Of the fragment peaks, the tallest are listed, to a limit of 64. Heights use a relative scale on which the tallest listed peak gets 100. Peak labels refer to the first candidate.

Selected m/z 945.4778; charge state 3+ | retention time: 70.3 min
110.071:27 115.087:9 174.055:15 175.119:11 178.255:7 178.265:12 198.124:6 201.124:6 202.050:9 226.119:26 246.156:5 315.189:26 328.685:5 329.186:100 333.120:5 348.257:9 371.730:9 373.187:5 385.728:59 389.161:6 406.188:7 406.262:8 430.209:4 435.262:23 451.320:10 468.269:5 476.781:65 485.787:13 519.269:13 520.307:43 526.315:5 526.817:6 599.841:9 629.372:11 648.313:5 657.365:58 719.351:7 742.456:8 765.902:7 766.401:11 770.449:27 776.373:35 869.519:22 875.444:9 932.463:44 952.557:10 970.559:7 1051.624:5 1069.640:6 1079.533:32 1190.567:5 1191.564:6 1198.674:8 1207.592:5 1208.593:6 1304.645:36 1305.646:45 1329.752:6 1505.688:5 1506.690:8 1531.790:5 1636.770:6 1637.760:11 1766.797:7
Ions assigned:
y(1)+	175.119
y(2)+	246.156
y(3)+	406.188
y(4)+	519.269
y(5)+	648.313
y(6)+	719.351
y(7)+	776.373
y(8)+	875.444
y(9)+	932.463
y(10)+	1079.533
y(11)+	1207.592
y(12)+	1304.645
y(15)+	1636.770
b(1)+	406.262
b(2)+	520.307
b(3)+	657.365
b(3)++	329.186
b(4)+	770.449
b(4)++	385.728
b(5)+	869.519
b(5)++	435.262
b(6)+	970.559
b(6)++	485.787
b(7)+	1069.640
b(8)+	1198.674
b(8)++	599.841
b(11)++	765.902
y(3)-NH3+	389.161
y(11)-NH3+	1190.567
y(13)-NH3+	1505.688
b(6)-H2O+	952.557
b(6)-H2O++	476.781
b(7)-H2O+	1051.624
b(7)-H2O++	526.315
a(3)+	629.372
a(4)+	742.456
internal PQ-CO	198.124
internal VT	201.124
internal PQ	226.119
internal GGW(diox)	333.120
internal PQF	373.187
internal PQFG	430.209
imm. H	110.071
b(7)-H2O++ iso1	526.817
b(11)++ iso1	766.401
y(11)-NH3+ iso1	1191.564
y(11)+ iso1	1208.593
y(12)+ iso1	1305.646
y(13)-NH3+ iso1	1506.690
y(15)+ iso1	1637.760
Ranked matches:
#1 (tmtpro)-TNHLVTVEGGW(diox)PQFGVGAEIC(cam)AR 90%
Elemental formula: C118[13C]7H193N33[15N]2O38S; Explained intensity: 87%; Backbone bonds with an ion: 20 of 22; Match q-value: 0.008; Order not fixed by the main ion series: G9-W11

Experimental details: Species sampled: Mus musculus. Digested with trypsin. The spectra come from Orbitrap Fusion Lumos, and fragmentation was by HCD.